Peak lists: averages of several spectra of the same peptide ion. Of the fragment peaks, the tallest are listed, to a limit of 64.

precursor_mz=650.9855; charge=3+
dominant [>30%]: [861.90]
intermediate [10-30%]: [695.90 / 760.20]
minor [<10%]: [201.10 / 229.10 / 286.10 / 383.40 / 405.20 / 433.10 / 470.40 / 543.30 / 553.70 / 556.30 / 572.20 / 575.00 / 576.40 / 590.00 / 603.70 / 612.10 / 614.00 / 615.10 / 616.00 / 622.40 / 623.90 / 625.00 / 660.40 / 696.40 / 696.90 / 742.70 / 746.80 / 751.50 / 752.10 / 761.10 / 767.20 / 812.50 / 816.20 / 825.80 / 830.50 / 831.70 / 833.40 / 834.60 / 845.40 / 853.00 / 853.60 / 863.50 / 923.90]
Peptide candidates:
  DLGFQALDM[Oxidation]VFIDHWK [confident, 99%]
Modified residues: oxidation on M9 | Explained intensity: 69% | Bond coverage: 5 of 15 | Protein: Probable catechol O-methyltransferase 1 (SPBC119.03, O42898) | Residues: 150-165 | Protein's organism: Schizosaccharomyces pombe | Stretches of unproven order: D1-L2, A6-L7, D8-K16
Peaks accounted for: 603.70: y9++, 695.90: y11++ +AL, 760.20: y12++ +Q, 833.40: y13++ +F, 861.90: y14++ +G, 229.10: b2 +DL, 286.10: b3 +G, 201.10: a2

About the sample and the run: This sample is of Schizosaccharomyces pombe origin. Fragmentation mode: CID. Fragments were measured at unit resolution, so match them within 0.5 m/z.